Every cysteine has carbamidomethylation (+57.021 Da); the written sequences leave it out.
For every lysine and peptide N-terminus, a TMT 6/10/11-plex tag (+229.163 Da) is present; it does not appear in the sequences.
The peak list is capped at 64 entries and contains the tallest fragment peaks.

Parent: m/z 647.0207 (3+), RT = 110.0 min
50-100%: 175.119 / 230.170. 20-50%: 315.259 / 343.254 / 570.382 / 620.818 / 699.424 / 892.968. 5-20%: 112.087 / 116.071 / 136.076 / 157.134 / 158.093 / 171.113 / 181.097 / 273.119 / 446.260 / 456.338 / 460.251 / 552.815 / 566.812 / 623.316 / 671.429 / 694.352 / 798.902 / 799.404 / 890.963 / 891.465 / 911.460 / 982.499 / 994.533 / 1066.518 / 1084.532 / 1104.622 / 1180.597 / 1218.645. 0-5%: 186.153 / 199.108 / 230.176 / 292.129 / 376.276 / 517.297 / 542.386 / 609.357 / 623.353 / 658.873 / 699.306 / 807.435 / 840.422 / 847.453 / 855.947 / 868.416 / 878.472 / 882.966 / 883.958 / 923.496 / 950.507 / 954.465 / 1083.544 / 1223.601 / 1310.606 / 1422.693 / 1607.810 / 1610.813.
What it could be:
1. IINEPTAAAIAYGLDR and a sodium ion in place of a proton (+21.982 Da), position not fixed by the fragments (prob. 90%)
Neutral mass: 1938.040 Da
Annotation:
112.087,immonium R-NH3
136.076,immonium Y
158.093,y1-NH3+
171.113,internal-GL
175.119,y1+
181.097,internal-PT-H2O
199.108,internal-PT
230.170,whole tag
273.119,y2-NH3+
292.129,internal-AYG
315.259,a1+
343.254,b1+
456.338,b2+
460.251,y4+
542.386,a3+
570.382,b3+
623.316,y5+
694.352,y6+
798.902,y15++
799.404,y15++ isotope
807.435,y7+
878.472,y8+
1218.645,y12+

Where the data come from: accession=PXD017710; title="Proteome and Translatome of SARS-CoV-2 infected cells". Sample species: Homo sapiens. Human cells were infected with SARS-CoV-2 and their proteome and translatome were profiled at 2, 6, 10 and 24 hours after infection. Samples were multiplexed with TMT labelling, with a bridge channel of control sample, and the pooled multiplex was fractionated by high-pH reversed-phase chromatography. Experimental condition: run type: fraction series; material: cells; fraction: 4. Proteins were cut into peptides with trypsin. Mass spectrometer Q Exactive HF, fragmentation HCD.